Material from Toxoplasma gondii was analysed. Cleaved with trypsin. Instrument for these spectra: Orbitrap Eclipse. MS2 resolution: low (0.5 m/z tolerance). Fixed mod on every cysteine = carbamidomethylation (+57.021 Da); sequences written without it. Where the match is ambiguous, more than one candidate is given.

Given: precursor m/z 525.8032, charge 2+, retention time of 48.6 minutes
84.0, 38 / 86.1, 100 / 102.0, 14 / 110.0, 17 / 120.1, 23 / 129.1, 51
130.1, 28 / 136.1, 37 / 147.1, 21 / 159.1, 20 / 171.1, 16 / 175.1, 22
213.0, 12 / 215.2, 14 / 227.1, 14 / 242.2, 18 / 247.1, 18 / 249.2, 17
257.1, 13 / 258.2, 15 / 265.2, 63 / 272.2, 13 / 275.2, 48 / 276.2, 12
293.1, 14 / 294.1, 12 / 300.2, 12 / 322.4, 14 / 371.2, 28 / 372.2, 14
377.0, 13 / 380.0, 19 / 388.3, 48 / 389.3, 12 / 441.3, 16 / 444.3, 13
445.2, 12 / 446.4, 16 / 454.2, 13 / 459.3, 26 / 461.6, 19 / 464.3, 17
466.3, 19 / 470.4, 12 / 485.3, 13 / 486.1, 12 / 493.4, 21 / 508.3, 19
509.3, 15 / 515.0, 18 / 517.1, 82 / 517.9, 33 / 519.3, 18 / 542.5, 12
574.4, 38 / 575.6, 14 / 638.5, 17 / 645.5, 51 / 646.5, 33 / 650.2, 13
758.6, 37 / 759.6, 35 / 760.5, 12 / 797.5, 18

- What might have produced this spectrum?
  EYLAWLKK (99%)

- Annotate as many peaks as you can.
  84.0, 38 unassigned / 86.1, 100 imm. L/I / 102.0, 14 a1 / 110.0, 17 unassigned / 120.1, 23 unassigned / 129.1, 51 y1-18
130.1, 28 unassigned / 136.1, 37 imm. Y / 147.1, 21 y1 / 159.1, 20 imm. W / 171.1, 16 unassigned / 175.1, 22 unassigned
213.0, 12 unassigned / 215.2, 14 unassigned / 227.1, 14 unassigned / 242.2, 18 unassigned / 247.1, 18 unassigned / 249.2, 17 unassigned
257.1, 13 unassigned / 258.2, 15 y2-17 / 265.2, 63 a2 / 272.2, 13 unassigned / 275.2, 48 y2 / 276.2, 12 unassigned
293.1, 14 b2 / 294.1, 12 unassigned / 300.2, 12 unassigned / 322.4, 14 unassigned / 371.2, 28 unassigned / 372.2, 14 unassigned
377.0, 13 unassigned / 380.0, 19 y6(2+) / 388.3, 48 y3 / 389.3, 12 y3 M+1 / 441.3, 16 unassigned / 444.3, 13 unassigned
445.2, 12 unassigned / 446.4, 16 unassigned / 454.2, 13 unassigned / 459.3, 26 b4-18 / 461.6, 19 y7(2+) / 464.3, 17 unassigned
466.3, 19 unassigned / 470.4, 12 unassigned / 485.3, 13 unassigned / 486.1, 12 unassigned / 493.4, 21 unassigned / 508.3, 19 unassigned
509.3, 15 unassigned / 515.0, 18 unassigned / 517.1, 82 prec-18(2+) / 517.9, 33 unassigned / 519.3, 18 unassigned / 542.5, 12 unassigned
574.4, 38 y4 / 575.6, 14 y4 M+1 / 638.5, 17 unassigned / 645.5, 51 y5 / 646.5, 33 unassigned / 650.2, 13 unassigned
758.6, 37 y6 / 759.6, 35 unassigned / 760.5, 12 unassigned / 797.5, 18 unassigned

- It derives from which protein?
  Glycoprotein (TGME49_214790, A0A125YXQ7), residues 269 to 276.